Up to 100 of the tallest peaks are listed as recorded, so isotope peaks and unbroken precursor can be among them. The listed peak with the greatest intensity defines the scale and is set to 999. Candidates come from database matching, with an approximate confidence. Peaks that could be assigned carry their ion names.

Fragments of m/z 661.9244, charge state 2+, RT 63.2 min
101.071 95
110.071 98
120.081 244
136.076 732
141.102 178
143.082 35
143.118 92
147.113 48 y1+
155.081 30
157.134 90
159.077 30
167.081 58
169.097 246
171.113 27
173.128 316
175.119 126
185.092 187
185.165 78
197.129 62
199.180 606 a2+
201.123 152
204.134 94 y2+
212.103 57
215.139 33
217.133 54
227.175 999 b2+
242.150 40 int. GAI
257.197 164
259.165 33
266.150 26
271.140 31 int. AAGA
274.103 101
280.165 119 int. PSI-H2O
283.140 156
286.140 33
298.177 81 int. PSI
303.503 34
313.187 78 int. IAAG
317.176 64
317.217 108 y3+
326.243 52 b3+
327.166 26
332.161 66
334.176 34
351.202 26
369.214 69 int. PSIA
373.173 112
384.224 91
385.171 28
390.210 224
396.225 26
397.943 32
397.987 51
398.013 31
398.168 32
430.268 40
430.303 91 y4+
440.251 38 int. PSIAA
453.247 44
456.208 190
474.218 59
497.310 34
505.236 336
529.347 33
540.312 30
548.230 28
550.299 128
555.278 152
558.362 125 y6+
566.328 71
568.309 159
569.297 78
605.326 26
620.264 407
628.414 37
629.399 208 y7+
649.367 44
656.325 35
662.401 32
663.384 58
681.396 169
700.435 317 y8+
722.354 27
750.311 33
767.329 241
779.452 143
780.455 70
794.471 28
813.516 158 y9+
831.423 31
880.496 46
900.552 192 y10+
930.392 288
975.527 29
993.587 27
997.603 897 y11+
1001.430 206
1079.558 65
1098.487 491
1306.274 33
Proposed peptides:
#1 ILVPSIAAGAIIGK: almost certain
Elemental formula: C62H111N15O16
Precursor mass error: +0.7 ppm
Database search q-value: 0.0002
Protein: Rna-binding protein related (A0A3Q0KFM9)
Protein's organism: Schistosoma mansoni
Looks chimeric with: GLYAPGQDWLTPSHLIGR, charge 3, m/z 661.01; its peaks: b2+ 171.113, y1+ 175.119, b3+ 334.176, y7+ 779.452, y8+ 880.496, y9+ 993.587

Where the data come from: The sample was obtained from Schistosoma mansoni. Experimental condition: material: esophageal fragment; time: adult, 45 days after mouse infection. The protein sample was treated with trypsin for digestion.